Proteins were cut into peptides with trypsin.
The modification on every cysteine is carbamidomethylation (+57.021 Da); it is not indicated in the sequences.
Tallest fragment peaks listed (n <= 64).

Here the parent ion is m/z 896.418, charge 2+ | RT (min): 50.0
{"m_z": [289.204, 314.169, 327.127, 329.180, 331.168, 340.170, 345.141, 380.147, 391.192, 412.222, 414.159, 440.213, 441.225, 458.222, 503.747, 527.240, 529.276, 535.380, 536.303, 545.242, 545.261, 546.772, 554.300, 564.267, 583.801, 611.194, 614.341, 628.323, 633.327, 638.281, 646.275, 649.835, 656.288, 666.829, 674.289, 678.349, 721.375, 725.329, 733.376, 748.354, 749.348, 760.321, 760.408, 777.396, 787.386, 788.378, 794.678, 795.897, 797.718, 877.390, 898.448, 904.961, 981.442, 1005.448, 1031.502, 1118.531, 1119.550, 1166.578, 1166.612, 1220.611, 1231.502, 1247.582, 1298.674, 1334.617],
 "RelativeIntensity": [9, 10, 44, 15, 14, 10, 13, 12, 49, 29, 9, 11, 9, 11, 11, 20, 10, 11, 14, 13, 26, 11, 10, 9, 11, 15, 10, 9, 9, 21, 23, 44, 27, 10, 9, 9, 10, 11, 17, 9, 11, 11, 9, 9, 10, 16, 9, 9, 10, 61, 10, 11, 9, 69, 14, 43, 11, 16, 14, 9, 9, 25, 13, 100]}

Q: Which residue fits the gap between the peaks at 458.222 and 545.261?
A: They sit 87.039 apart, and that matches serine (S) (residue mass 87.032).

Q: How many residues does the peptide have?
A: Length: 15 residues.

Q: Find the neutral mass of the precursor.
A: 1790.821 Da, obtained as 2 × (m/z − 1.00728).

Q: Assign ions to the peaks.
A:
m/z 391.192: y3
m/z 633.327: y5
m/z 748.354: y6
m/z 877.390: y7
m/z 1005.448: y8
m/z 1118.531: y9
m/z 1247.582: y10
m/z 1334.617: y11
m/z 788.378: y13^2+
m/z 345.141: b3
m/z 458.222: b4
m/z 545.261: b5
m/z 674.289: b6
m/z 787.386: b7
m/z 327.127: b3-H2O
m/z 440.213: b4-H2O
m/z 527.240: b5-H2O
m/z 656.288: b6-H2O
m/z 329.180: internal SQI

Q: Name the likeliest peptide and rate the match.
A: ESQISELQEDLESER (prob. 0.99)

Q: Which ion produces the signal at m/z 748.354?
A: At m/z 748.354 the ion is y6, which denotes the last 6 residues (DLESER), charge 1+.

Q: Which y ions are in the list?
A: y3, y5, y6, y7, y8, y9, y10, y11 and y13.